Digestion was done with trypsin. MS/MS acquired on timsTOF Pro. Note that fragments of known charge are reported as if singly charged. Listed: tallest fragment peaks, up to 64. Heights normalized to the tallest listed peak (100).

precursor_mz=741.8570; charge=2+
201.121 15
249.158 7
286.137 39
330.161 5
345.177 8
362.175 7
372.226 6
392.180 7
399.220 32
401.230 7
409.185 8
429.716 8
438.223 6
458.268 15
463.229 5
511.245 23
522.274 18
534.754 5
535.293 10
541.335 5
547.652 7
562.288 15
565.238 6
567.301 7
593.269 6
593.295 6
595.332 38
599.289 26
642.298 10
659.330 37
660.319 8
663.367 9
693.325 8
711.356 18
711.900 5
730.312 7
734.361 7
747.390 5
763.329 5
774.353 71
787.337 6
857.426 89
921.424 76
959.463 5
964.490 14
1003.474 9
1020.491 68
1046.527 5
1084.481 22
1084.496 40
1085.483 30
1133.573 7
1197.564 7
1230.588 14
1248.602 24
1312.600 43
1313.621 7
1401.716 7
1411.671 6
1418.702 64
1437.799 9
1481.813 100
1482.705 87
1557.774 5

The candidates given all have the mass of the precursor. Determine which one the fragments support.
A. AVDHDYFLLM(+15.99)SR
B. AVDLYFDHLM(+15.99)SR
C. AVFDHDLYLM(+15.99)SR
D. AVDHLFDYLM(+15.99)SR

B, which is AVDLYFDHLM(+15.99)SR. The b and y ions that match come to 7 for A, 13 for B, 4 for C and 7 for D.

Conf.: 0.99
Fragment annotation: 409.19: y3+ | 522.27: y4+ | 659.33: y5+ | 774.35: y6+ | 921.42: y7+ | 1084.48: y8+ | 1197.56: y9+ | 599.29: y9++ | 1312.60: y10+ | 1411.67: y11+ | 286.14: b3+ | 399.22: b4+ | 562.29: b5+ | 595.33: y5-CH4SO+ | 642.30: y5-NH3+ | 857.43: y7-CH4SO+ | 1020.49: y8-CH4SO+ | 1133.57: y9-CH4SO+ | 1248.60: y10-CH4SO+ | 1482.71: precursor+ | 392.18: internal DLY | 1085.48: y8+ isotope